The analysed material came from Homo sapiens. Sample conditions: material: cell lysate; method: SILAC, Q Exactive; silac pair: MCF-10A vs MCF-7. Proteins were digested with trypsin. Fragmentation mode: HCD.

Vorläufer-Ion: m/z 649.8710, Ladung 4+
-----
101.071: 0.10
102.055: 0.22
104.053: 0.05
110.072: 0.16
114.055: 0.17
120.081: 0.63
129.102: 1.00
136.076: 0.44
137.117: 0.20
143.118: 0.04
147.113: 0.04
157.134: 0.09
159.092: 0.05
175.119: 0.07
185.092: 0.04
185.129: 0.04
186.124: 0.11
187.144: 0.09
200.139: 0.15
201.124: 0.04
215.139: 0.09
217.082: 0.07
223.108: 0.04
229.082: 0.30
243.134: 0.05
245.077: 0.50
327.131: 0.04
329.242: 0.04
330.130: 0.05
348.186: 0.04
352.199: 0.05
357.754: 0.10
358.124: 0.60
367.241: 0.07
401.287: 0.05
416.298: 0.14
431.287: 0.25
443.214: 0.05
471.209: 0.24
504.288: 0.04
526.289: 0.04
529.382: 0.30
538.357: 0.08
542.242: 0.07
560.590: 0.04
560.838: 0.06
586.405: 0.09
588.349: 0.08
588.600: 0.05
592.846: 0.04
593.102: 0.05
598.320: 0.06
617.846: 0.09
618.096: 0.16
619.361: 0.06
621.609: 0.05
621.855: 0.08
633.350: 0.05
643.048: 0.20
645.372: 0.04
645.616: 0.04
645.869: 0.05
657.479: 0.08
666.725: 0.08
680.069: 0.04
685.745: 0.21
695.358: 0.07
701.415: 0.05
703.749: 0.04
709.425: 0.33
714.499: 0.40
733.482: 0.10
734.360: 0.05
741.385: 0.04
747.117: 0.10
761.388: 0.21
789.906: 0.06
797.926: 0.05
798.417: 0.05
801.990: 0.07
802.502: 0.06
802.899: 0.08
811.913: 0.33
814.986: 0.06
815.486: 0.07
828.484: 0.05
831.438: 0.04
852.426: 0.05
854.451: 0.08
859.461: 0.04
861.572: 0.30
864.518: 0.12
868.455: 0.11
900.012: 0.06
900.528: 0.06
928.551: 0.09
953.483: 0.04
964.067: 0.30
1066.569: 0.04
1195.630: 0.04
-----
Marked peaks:
| m/z | ion |
|---|---|
| 147.113 | y1+ +K |
| 416.298 | y3+ +IR |
| 529.382 | y4+ +I |
| 657.479 | y5+ +K |
| 329.242 | y5++ |
| 714.499 | y6+ +G |
| 357.754 | y6++ |
| 861.572 | y7+ +F |
| 431.287 | y7++ |
| 538.357 | y9++ +TI |
| 701.415 | y13++ |
| 814.986 | y15++ +AR |
| 864.518 | y16++ +V |
| 928.551 | y17++ +Q |
| 619.361 | y17+++ |
| 964.067 | y18++ +A |
| 643.048 | y18+++ |
| 685.745 | y19+++ +K |
| 709.425 | y20+++ +A |
| 747.117 | y21+++ +I |
| 560.590 | y21++++ |
| 828.484 | y23+++ +DE |
| 621.609 | y23++++ |
| 114.055 | b1+ +[Acetyl]-A |
| 229.082 | b2+ +D |
| 358.124 | b3+ +E |
| 471.209 | b4+ +I |
| 542.242 | b5+ +A |
| 741.385 | b7+ +KA |
| 598.320 | b11++ |
| 761.388 | b15++ |
| 811.913 | b16++ +T |
| 868.455 | b17++ +I |
| 129.102 | y1-H2O+ |
| 200.139 | y3-NH3++ |
| 695.358 | b14-NH3++ |
| 802.899 | b16-H2O++ |
| 330.130 | a3+ |
| 443.214 | a4+ |
| 645.372 | prec-H2O++++ |
| 645.616 | prec-NH3++++ |
| 157.134 | int(IA-CO) |
| 185.129 | int(IA) |
| 186.124 | int(GK) |
| 187.144 | int(TI-CO) |
| 215.139 | int(TI) |
| 217.082 | int(DT) |
| 243.134 | int(EI) |
| 245.077 | int(DE) |
| 327.131 | int(PGGD) |
| 101.071 | imm(Q) |
| 102.055 | imm(E) |
| 120.081 | imm(F) |
| 560.838 | y21++++ iso1 |
| 621.855 | y23++++ iso1 |
| 645.869 | prec-NH3++++ iso1 |
| 815.486 | y15++ iso1 |
Best candidate: [Acetyl]-ADEIAKAQVARPGGDTIFGKIIRK
Estimated confidence: 0.99
PTMs: acetylation on the N-terminus
Calculated monoisotopic mass: 2595.4497 Da
Precursor error: +2.0 ppm
Bond coverage: 18 of 23
Residues the ladder does not order: A10-R11, P12-D15, I22-R23